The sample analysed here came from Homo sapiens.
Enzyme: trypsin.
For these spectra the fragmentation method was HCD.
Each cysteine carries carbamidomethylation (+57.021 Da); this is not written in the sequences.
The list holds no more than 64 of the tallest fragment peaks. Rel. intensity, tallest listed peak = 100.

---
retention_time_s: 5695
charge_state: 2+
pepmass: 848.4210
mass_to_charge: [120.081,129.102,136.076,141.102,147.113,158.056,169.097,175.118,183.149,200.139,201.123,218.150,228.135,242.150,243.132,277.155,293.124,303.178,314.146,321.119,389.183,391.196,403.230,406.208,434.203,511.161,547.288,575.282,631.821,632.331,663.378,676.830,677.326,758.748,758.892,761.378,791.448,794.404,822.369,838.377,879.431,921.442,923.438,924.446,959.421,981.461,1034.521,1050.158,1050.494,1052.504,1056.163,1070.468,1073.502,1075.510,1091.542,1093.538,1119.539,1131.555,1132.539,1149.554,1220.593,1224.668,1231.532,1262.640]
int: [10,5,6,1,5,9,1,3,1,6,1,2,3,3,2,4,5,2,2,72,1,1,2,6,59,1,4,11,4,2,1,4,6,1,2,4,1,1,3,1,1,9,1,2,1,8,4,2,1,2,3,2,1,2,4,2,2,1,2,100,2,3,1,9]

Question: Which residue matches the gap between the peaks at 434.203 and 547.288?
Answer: They sit 113.085 apart, and that matches leucine or isoleucine (L/I) (residue mass 113.084).

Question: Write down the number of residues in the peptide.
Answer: Number of residues: 14.

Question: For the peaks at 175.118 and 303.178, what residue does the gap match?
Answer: The spacing comes out at 128.060. That corresponds to glutamine (Q), residue mass 128.059.

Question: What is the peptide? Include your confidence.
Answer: (carb)-NYLLPAGYSLEEQR 0.99

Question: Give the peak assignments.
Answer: 136.08 [imm(Y)], 141.10 [internal PA-CO], 158.06 [b1+], 169.10 [internal PA], 175.12 [y1+], 201.12 [internal SL], 243.13 [internal LE], 277.16 [internal YL], 293.12 [a2+], 303.18 [y2+], 321.12 [b2+], 389.18 [internal PAGY], 406.21 [a3+], 434.20 [b3+], 547.29 [b4+], 575.28 [y10++], 631.82 [y11++], 761.38 [y6+], 924.45 [y7+], 981.46 [y8+], 1052.50 [y9+], 1131.56 [y10-H2O+], 1132.54 [y10-NH3+], 1149.55 [y10+], 1262.64 [y11+]

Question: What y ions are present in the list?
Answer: y1, y2, y6, y7, y8, y9, y10 and y11.

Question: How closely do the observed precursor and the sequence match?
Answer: Calculated m/z 848.4205 implies an error of +0.6 ppm.